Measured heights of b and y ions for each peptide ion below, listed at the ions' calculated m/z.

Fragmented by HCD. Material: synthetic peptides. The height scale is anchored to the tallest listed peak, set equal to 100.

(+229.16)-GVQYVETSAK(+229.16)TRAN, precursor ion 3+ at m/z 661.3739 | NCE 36
133.061	7	y1
204.098	3	y2
287.192	19	b1
360.199	7	y3
386.260	36	b2
409.756	4	y5^2
445.274	6	y6^2
461.247	11	y4
488.790	9	y7^2
514.319	79	b3
539.314	86	y8^2
603.836	12	y9^2
653.370	23	y10^2
677.382	100	b4
734.901	14	y11^2
761.438	18	b10^2
776.450	40	b5
798.931	21	y12^2
811.961	11	b11^2
818.505	4	y5
848.465	8	y13^2
889.542	8	y6
905.493	82	b6
976.574	13	y7
1006.541	4	b7
1077.621	13	y8
1206.664	17	y9
1305.732	7	y10
1596.854	4	y12

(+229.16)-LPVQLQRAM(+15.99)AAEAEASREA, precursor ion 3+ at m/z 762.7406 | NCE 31
219.098	1	y2
343.254	100	b1
375.199	2	y3
440.307	1	b2
462.231	3	y4
532.843	10	b7^2
533.268	21	y5
539.375	7	b3
568.361	3	b8^2
641.879	3	b9^2
662.310	3	y6
667.434	10	b4
677.397	3	b10^2
712.916	4	b11^2
777.437	13	b12^2
780.518	5	b5
810.394	1	y15^2
812.956	5	b13^2
862.390	4	y8
874.423	2	y16^2
877.477	11	b14^2
908.577	2	b6
912.996	4	b15^2
933.427	5	y9
956.512	2	b16^2
972.484	43	y18^2
1004.464	5	y10
1034.562	9	b17^2
1222.537	1	y12

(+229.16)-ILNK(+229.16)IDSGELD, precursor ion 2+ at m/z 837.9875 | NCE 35
247.129	2	y2
343.254	22	b1
456.338	8	b2
520.865	13	b5^2
570.381	5	b3
578.379	100	b6^2
621.895	10	b7^2
650.405	11	b8^2
714.927	73	b9^2
771.469	26	b10^2
927.639	2	b4
1105.594	2	y8
1155.750	2	b6
1219.637	3	y9
1332.721	6	y10

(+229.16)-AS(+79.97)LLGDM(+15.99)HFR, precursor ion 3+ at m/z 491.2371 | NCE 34
175.119	43	y1
230.127	47	y3^2
301.207	26	b1
303.644	50	y4^2
322.187	91	y2
361.158	16	y5^2
389.669	57	y6^2
446.211	13	y7^2
459.246	100	y3
468.206	38	b2
581.290	32	b3
606.282	22	y4
694.374	12	b4
721.309	15	y5
751.395	3	b5
778.330	62	y6
866.422	10	b6
891.414	4	y7
1013.458	2	b7

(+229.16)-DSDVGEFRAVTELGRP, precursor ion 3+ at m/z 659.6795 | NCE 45
116.071	37	y1
165.100	2	y3^2
272.172	4	y2
329.193	6	y3
345.197	20	b1
432.229	10	b2
442.277	28	y4
547.256	100	b3
568.283	10	b8^2
571.320	9	y5
573.325	19	y10^2
603.801	4	b9^2
646.325	19	b4
653.335	5	b10^2
672.367	23	y6
703.346	35	b5
715.891	17	y13^2
768.381	15	b12^2
771.436	14	y7
816.921	5	y15^2
832.389	42	b6
842.473	30	y8
853.433	4	b14^2
979.457	6	b7

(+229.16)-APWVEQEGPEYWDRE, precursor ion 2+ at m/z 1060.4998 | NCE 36
301.207	100	b1
304.162	54	y2
398.260	8	b2
419.188	5	y3
584.339	14	b3
605.268	4	y4
683.408	10	b4
768.331	11	y5
812.450	8	b5
910.400	2	y14^2
940.509	4	b6
994.427	4	y7
1051.448	16	y8
1069.552	5	b7
1126.573	3	b8
1180.491	3	y9
1308.549	3	y10
1437.592	2	y11